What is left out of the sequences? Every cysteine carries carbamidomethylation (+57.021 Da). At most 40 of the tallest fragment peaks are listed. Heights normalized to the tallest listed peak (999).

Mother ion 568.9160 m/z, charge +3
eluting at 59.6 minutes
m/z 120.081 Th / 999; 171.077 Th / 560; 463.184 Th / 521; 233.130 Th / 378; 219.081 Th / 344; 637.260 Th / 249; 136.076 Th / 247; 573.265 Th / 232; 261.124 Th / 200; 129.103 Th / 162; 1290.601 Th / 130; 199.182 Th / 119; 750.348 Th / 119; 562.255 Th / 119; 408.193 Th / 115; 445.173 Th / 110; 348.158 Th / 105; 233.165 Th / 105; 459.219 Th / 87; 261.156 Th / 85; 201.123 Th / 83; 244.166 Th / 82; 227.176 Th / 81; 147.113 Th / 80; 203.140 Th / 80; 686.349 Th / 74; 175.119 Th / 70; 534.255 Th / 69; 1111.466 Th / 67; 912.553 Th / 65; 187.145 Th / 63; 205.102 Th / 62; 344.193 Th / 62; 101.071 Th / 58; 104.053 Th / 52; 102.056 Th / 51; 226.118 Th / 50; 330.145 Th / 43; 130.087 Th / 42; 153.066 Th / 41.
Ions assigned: y1 +K = 147.113, y2 +N = 261.156, y3 +M[+15.9949] = 408.193, y5 +ND = 637.260, y6 +I = 750.348, y1-H2O = 129.103, y1-NH3 = 130.087, y3-CH4SO = 344.193, y4-CH4SO = 459.219, y5-CH4SO = 573.265, y6-CH4SO = 686.349, a2 = 219.081, int(PYS-H2O) = 330.145, int(PYS) = 348.158, int(PYSD) = 463.184, int(PYSDV) = 562.255, M immonium = 104.053, F immonium = 120.081, Y immonium = 136.076
Best hit: DMPYSDVFINDM[+15.9949]NK
Reliability: 0.90
Calculated monoisotopic mass: 1703.7171 Da | Mass error: +5.3 ppm | Cleavages seen: 5 of 13 | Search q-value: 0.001 | Residues the ladder does not order: D1-F8, N10-D11

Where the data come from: Conditions of this sample: organism: Treponema sp. T19; material: cell pellet. enzyme=trypsin. Spectrometer: Q Exactive.